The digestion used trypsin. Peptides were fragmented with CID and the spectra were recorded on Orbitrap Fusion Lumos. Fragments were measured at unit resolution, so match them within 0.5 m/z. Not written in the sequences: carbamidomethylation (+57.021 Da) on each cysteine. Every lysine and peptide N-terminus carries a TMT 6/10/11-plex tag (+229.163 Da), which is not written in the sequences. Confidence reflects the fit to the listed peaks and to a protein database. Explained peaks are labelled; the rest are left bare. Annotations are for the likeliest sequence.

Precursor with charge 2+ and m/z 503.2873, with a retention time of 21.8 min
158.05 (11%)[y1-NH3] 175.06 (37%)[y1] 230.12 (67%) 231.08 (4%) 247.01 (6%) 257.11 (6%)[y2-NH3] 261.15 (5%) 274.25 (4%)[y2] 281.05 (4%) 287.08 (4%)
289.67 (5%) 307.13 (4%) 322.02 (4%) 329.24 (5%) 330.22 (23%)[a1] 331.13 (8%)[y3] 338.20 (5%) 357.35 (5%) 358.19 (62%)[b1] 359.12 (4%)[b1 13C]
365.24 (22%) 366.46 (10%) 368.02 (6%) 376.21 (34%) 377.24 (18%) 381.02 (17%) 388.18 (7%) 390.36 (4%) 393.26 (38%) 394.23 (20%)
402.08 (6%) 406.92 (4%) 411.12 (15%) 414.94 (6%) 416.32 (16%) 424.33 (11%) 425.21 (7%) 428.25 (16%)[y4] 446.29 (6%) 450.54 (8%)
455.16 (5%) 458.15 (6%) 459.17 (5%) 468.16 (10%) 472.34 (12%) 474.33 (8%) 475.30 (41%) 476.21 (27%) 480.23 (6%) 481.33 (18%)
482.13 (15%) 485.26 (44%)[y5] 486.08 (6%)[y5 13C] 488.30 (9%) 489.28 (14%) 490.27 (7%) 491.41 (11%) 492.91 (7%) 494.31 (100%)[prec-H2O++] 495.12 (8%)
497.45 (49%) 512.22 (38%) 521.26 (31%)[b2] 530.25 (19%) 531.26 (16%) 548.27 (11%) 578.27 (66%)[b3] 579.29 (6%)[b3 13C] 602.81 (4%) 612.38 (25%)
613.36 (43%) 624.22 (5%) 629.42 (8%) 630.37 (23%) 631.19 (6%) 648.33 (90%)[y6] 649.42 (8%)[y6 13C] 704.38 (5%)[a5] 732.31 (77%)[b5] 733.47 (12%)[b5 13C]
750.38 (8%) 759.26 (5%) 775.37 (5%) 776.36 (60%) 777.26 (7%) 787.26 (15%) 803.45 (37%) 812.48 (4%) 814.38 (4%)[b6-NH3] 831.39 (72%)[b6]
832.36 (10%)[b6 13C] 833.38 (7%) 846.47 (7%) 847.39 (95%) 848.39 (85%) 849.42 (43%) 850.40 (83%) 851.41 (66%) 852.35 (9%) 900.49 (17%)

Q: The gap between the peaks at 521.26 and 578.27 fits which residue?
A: The distance between the peaks is 57.01, which fits the residue mass of glycine (G), 57.02.

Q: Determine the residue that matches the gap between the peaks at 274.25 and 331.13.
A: The gap equals 56.88 and corresponds to glycine (G), which has a residue mass of 57.02.

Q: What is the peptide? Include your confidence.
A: QYGPGVR
Reliability: 0.99

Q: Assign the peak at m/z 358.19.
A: Peak at m/z 358.19, assigned b1: the first residue (Q), charge 1+.